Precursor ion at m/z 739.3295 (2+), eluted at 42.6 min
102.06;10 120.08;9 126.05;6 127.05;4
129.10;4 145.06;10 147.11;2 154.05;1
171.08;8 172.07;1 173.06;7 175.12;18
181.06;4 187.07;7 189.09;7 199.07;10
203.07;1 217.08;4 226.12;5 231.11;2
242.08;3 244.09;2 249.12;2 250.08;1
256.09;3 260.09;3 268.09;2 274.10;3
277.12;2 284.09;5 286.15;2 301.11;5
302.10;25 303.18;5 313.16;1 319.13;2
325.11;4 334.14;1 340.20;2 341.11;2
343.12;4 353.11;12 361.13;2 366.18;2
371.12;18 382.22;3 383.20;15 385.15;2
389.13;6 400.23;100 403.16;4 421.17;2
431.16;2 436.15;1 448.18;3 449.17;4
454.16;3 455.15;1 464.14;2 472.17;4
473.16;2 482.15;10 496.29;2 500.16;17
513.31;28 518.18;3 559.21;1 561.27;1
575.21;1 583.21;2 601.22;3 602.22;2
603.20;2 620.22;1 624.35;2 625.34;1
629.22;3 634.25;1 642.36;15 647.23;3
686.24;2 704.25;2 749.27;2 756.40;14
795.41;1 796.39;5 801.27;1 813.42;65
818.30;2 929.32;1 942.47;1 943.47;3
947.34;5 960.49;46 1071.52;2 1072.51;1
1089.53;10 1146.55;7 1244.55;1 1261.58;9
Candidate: ESN[Deamidated]GEFGNELPQR
Match confidence: 99%
Other possibilities: -
Formula: C61H92N18O25
Calculated mass: 1476.6481 Da
Bonds covered: 11 of 12
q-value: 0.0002
Order not shown by the fragments: E1-S2
Peak identities: a1 at 102.06, F immonium at 120.08, int. N[Deamidated]G-CO at 145.06, int. GN at 172.07, int. N[Deamidated]G at 173.06, y1 at 175.12, int. GE at 187.07, a2 at 189.09, b2-H2O at 199.07, int. SN[Deamidated] at 203.07, b2 at 217.08, int. PQ at 226.12, int. SN[Deamidated]G-H2O at 242.08, int. NE at 244.09, int. EF-CO at 249.12, int. SN[Deamidated]G at 260.09, int. EF at 277.12, int. N[Deamidated]GE-H2O at 284.09, y2-NH3 at 286.15, int. GNE at 301.11, int. N[Deamidated]GE at 302.10, y2 at 303.18, int. GEF at 334.14, a4 at 361.13, b4-H2O at 371.12, y3-H2O at 382.22, y3-NH3 at 383.20, b4 at 389.13, y3 at 400.23, int. EFGN at 448.18, int. N[Deamidated]GEF at 449.17, y4-NH3 at 496.29, b5-H2O at 500.16, y4 at 513.31, y5-H2O at 624.35, y5 at 642.36, b6-H2O at 647.23, b7-H2O at 704.25, y6 at 756.40, y7-H2O at 795.41, y7-NH3 at 796.39, y7 at 813.42, b8-H2O at 818.30, y8-H2O at 942.47, y8-NH3 at 943.47, b9-H2O at 947.34, y8 at 960.49, y9-H2O at 1071.52, y9-NH3 at 1072.51, y9 at 1089.53, y10 at 1146.55, y11-NH3 at 1244.55, y11 at 1261.58

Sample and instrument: Species of origin: Drosophila melanogaster. Cleavage enzyme: trypsin. How were the spectra acquired? On Q Exactive, using HCD.